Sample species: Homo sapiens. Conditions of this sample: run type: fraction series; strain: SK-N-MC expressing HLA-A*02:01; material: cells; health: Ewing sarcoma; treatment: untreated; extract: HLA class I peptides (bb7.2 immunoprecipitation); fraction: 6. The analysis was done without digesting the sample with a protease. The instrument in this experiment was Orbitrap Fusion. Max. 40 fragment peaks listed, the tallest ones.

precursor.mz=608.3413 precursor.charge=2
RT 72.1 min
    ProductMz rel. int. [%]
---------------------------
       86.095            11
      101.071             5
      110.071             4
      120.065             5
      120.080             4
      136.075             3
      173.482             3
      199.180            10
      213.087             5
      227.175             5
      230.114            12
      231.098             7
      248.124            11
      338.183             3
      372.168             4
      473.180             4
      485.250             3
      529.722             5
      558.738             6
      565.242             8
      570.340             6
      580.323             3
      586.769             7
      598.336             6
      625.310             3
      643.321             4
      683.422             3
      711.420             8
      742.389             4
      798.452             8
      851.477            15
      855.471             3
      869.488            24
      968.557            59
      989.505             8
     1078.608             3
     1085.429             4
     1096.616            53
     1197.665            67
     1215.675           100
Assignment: LLFSHLSAVQT (98%)
Modified residues: none
Calculated monoisotopic mass: 1214.6659 Da
Explained intensity: 75%
Bond coverage: 7 of 10
Precursor neutral mass: 1214.668 Da
Ion assignments:
y1	120.065
y2	248.124
y9	989.505
b2	227.175
b5	598.336
b6	711.420
b7	798.452
b8	869.488
b9	968.557
b10	1096.616
y2-H2O	230.114
y2-NH3	231.098
b5-H2O	580.323
b8-H2O	851.477
b10-H2O	1078.608
a2	199.180
a5	570.340
a6	683.422
p	1215.675
SHL internal	338.183
FSH internal	372.168
LFSH internal	485.250
imm. L/I	86.095
imm. Q	101.071
imm. H	110.071
imm. F	120.080